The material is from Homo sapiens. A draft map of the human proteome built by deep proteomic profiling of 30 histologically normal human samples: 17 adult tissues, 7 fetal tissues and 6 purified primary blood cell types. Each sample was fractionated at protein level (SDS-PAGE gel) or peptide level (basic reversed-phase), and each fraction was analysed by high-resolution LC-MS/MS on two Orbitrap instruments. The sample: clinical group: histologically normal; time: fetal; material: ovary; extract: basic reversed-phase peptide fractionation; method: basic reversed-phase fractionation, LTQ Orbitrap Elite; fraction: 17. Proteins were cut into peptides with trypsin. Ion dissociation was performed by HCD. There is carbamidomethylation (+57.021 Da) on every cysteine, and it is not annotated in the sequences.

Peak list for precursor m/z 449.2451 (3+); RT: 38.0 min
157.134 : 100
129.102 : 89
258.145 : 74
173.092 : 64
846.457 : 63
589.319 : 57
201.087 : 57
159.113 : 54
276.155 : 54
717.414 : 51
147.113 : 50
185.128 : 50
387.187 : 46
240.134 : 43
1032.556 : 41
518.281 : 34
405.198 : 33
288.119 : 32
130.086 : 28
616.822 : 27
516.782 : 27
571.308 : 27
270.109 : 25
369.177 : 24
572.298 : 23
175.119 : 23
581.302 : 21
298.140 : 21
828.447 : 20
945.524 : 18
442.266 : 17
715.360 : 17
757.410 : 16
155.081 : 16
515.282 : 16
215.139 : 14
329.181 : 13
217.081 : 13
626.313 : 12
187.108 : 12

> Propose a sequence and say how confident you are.
LAESVEKAIEEK
Certainty: confident

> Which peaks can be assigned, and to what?
147.113 is y1; 276.155 is y2; 405.198 is y3; 518.281 is y4; 589.319 is y5; 717.414 is y6; 846.457 is y7; 945.524 is y8; 1032.556 is y9; 516.782 is y9^2; 581.302 is y10^2; 616.822 is y11^2; 185.128 is b2; 757.410 is b7; 828.447 is b8; 129.102 is y1-H2O; 130.086 is y1-NH3; 258.145 is y2-H2O; 387.187 is y3-H2O; 571.308 is y5-H2O; 572.298 is y5-NH3; 157.134 is a2; 159.113 is int SV-CO; 173.092 is int AE-CO; 187.108 is int SV; 201.087 is int AE; 217.081 is int ES; 270.109 is int AES-H2O; 288.119 is int AES; 329.181 is int EKA; 442.266 is int EKAI

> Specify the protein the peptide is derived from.
FACT complex subunit SPT16 (SUPT16H, Q9Y5B9), residues 217 to 228.

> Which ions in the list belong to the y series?
y1, y2, y3, y4, y5, y6, y7, y8, y9, y10 and y11.

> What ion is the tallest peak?
The peak at m/z 157.134 is a2: the first 2 residues (LA), charge 1+, minus CO.

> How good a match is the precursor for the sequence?
Theoretical m/z 449.2452; mass error -0.1 ppm.